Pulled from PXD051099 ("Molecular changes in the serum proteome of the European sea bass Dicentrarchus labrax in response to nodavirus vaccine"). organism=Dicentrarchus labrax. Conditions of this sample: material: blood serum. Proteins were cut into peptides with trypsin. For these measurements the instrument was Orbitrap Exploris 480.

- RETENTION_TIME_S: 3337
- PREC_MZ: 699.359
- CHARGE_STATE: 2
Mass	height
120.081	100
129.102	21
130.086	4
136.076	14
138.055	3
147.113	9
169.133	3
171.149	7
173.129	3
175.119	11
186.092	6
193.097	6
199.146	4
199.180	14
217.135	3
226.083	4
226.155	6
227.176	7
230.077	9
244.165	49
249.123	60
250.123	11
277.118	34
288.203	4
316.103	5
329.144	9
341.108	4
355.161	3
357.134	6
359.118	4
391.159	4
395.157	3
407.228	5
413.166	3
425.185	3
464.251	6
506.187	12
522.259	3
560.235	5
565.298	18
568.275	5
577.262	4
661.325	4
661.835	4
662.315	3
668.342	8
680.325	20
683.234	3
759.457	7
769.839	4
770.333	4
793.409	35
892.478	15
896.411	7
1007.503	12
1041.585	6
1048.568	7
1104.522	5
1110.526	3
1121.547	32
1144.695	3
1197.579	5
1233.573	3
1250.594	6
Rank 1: not identified
Neutral mass: 1396.703 Da